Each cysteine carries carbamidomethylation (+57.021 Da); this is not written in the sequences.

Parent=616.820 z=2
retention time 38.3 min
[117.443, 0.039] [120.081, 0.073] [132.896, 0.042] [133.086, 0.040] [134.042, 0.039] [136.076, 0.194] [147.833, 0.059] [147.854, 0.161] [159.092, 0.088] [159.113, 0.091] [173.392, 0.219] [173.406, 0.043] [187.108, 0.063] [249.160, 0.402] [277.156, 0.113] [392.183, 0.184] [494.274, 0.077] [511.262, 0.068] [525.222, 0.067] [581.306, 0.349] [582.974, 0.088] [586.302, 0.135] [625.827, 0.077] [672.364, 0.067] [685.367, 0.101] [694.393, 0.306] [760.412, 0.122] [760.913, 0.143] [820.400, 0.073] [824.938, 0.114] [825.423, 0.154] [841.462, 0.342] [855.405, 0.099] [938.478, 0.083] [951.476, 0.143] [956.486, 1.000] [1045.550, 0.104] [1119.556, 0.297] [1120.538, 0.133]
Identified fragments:
m/z 494.274: y4
m/z 581.306: y5
m/z 694.393: y6
m/z 841.462: y7
m/z 956.486: y8
m/z 1119.556: y9
m/z 277.156: b2
m/z 392.183: b3
m/z 938.478: y8-H2O
m/z 249.160: a2
m/z 120.081: imm(F)
m/z 136.076: imm(Y)
Possible peptides:
1. IYDFISYGVR - 99%
Modified residues: none
Molecular formula: C59H85N13O16
Calculated monoisotopic mass: 1231.6237 Da
Matched intensity: 57%
Bonds covered: 6 of 9
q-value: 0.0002
Protein match: Serine hydroxymethyltransferase (glyA, A0A0D8FYN4)
Protein positions: 138-147

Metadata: Source species: Ferrimicrobium acidiphilum DSM 19497. Recorded for this sample: run type: fraction series; strain: DSM 19497; material: cells; fraction: basic reverse phase fraction 03. Proteins were subjected to digestion with trypsin. The peptide ions were fragmented by HCD; the mass spectrometer was Orbitrap Fusion.